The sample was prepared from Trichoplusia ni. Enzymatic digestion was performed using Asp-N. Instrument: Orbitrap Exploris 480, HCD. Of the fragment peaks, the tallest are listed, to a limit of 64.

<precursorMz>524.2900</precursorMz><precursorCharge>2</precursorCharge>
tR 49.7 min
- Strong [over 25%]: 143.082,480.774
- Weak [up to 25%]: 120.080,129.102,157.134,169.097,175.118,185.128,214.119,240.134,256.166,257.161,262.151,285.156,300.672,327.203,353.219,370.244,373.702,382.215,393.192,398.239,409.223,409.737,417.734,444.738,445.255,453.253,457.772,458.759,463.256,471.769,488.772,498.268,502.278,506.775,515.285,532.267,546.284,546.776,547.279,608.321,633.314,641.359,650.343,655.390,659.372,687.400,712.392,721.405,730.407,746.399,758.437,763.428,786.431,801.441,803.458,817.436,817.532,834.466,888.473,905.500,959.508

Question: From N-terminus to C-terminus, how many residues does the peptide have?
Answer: Residues: 10.

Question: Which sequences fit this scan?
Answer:
* AAAALTRMRS (99%)

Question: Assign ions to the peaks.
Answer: 143.082: b2; 214.119: b3; 888.473: y8-17; 746.399: y6-17; 633.314: y5-17; 817.436: y7-17; 515.285: precursor-18^2; 471.769: b9^2; 285.156: b4; 453.253: y8^2; 488.772: y9^2; 257.161: a4; 157.134: int. AL-28; 393.192: y3; 655.390: b7; 502.278: int. LTRM; 532.267: y4-17; 959.508: y9-17; 370.244: a5; 650.343: y5; 373.702: y6-17^2; 417.734: y7^2; 763.428: y6; 758.437: a8; 398.239: b5; 327.203: int. AAAL; 834.466: y7; 905.500: y8; 185.128: int. AL; 444.738: y8-17^2; 409.223: y7-17^2; 382.215: y6^2; 262.151: y2; 463.256: b9-17^2; 256.166: int. AAL; 786.431: b8

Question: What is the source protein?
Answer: Ankyrin repeat domain-containing protein 17 isoform X1 (LOC113496677, A0A7E5VUF2), residues 150 to 159.

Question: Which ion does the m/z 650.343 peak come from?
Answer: The signal at m/z 650.343 is annotated y5: the last 5 residues (TRMRS), charge 1+.

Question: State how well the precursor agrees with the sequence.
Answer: The error is 0.0 ppm, given a calculated m/z of 524.2900.